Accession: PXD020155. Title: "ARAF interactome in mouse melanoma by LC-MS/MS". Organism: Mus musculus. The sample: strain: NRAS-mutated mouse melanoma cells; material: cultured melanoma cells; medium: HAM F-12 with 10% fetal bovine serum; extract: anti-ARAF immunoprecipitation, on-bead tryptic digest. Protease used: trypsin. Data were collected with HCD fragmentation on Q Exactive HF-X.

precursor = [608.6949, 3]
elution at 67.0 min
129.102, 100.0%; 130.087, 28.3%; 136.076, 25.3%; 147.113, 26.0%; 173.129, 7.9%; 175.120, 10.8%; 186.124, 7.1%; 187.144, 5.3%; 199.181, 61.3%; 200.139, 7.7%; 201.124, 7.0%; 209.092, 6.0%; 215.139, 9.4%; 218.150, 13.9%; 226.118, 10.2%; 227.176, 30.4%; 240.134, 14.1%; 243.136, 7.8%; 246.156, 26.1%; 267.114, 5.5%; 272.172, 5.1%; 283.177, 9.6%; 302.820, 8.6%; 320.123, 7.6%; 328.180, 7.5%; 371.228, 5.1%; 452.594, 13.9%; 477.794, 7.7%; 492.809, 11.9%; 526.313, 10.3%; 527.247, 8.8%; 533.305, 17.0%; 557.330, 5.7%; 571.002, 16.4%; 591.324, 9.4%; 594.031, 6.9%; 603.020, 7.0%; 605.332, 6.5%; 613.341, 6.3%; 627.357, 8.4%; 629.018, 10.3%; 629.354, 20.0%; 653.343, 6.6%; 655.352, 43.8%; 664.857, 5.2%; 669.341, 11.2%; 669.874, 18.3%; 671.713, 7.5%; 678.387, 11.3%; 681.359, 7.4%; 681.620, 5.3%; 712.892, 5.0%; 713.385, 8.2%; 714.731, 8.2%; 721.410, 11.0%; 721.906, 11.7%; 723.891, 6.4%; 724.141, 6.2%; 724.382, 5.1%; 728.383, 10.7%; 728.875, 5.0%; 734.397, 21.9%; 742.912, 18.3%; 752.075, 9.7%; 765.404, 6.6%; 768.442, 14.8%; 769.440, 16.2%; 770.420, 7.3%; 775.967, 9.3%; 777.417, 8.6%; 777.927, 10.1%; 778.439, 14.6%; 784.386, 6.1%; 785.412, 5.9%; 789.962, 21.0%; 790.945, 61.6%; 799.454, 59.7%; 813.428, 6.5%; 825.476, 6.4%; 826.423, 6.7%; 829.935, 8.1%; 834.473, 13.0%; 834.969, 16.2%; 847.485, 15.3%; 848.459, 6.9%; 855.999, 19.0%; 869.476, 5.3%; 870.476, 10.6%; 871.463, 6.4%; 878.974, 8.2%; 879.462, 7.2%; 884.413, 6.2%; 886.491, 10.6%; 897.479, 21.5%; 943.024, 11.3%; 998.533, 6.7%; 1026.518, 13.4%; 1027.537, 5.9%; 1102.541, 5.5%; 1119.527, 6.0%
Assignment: LLLELEERALLREAR
Estimated confidence: 99%
PTMs: none
Formula: C80H142N24O24
Order taken from the database: L5-E6, R8-E13
Matched peaks: 175.120 (y(1)+), 199.181 (a(2)+), 227.176 (b(2)+), 246.156 (y(2)+), 492.809 (y(8)++), 533.305 (y(13)+++), 557.330 (y(9)++), 571.002 (y(14)+++), 603.020 (p-NH3+++), 613.341 (y(10)-NH3++), 627.357 (y(5)-NH3+), 669.874 (y(11)-NH3++), 678.387 (y(11)++), 734.397 (y(12)-NH3++), 742.912 (y(12)++), 789.962 (b(13)++), 790.945 (y(13)-NH3++), 799.454 (y(13)++), 825.476 (b(14)++), 847.485 (y(14)-NH3++), 855.999 (y(14)++)